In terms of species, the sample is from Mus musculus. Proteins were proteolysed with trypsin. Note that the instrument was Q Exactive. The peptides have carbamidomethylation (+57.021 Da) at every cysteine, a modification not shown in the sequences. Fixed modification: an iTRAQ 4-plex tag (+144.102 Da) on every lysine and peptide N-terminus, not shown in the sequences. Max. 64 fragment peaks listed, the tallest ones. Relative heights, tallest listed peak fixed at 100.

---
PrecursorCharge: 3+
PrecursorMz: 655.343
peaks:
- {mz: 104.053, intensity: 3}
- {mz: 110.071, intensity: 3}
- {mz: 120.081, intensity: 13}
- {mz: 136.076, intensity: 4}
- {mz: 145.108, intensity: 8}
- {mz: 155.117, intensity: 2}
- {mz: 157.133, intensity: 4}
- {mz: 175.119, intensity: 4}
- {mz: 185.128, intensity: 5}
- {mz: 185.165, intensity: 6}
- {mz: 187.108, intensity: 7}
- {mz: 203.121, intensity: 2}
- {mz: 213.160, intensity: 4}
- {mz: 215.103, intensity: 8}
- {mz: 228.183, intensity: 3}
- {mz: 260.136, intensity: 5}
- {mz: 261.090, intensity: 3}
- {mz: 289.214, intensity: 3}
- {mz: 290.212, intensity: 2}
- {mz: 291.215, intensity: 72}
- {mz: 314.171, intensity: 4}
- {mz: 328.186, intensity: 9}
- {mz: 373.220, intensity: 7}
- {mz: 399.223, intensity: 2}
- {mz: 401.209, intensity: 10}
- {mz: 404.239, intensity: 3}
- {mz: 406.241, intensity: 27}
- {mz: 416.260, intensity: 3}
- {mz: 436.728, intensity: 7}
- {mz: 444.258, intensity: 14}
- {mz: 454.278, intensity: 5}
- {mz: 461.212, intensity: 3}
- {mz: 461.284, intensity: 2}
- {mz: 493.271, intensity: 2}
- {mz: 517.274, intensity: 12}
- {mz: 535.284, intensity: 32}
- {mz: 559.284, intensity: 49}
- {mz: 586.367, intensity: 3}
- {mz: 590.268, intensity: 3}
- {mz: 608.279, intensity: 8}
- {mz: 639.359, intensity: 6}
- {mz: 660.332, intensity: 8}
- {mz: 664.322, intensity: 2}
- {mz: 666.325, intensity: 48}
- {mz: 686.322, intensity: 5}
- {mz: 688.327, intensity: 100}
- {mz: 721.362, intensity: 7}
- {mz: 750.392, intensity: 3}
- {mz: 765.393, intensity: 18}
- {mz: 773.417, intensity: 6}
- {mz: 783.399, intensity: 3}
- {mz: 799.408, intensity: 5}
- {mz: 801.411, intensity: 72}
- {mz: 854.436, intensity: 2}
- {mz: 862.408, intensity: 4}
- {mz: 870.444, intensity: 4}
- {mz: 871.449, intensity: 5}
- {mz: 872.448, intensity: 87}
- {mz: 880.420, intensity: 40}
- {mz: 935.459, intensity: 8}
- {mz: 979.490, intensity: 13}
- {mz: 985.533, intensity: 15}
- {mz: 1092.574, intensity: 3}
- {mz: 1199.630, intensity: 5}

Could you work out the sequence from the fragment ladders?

The 3+ precursor ion, m/z 655.343, has neutral mass 1963.007 Da.

Here is the y series, read from the C-terminus and starting from water plus a proton (19.018):
y1 291.215: +272.197 = K(+144.10)
y2 406.241: +115.026 = D
y3 535.284: +129.043 = E
y4 666.325: +131.041 = M
y5 765.393: +99.068 = V
y6 880.420: +115.027 = D
y7 979.490: +99.070 = V
y8 1092.574: +113.084 = L/I
Spacing between the final y ion and MH+: 871.44 = residues not identified by this step

b series, N-terminal residue first, counted from a proton (1.007):
b1 260.136: +259.129 = D with the terminal +144.10
b2 373.220: +113.084 = L/I
b3 444.258: +71.038 = A
b4 559.284: +115.026 = D
b5 688.327: +129.043 = E
b6 801.411: +113.084 = L/I
b7 872.448: +71.037 = A
b8 985.533: +113.085 = L/I
b10 1199.630: +214.097 = perhaps D + V (order unknown)

matched_peptide = DLADELALVDVMEDK; calculated_mass = 1963.006 Da. These steps cannot tell L from I.

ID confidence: high, 99%
Identified fragments: 104.05 [M immonium], 145.11 [tag ion], 157.13 [internal LA-CO], 185.13 [internal LA], 185.17 [internal LV-CO], 187.11 [internal VD-CO], 213.16 [internal LV], 215.10 [internal VD], 260.14 [b1], 261.09 [internal ME], 291.22 [y1], 314.17 [internal ELA], 328.19 [internal LVD], 373.22 [b2], 399.22 [internal ALVD], 406.24 [y2], 416.26 [a3], 444.26 [b3], 517.27 [y3-H2O], 535.28 [y3], 559.28 [b4], 660.33 [a5], 666.33 [y4], 688.33 [b5], 765.39 [y5], 773.42 [a6], 783.40 [b6-H2O], 801.41 [b6], 854.44 [b7-H2O], 862.41 [y6-H2O], 872.45 [b7], 880.42 [y6], 979.49 [y7], 985.53 [b8], 1092.57 [y8], 1199.63 [b10]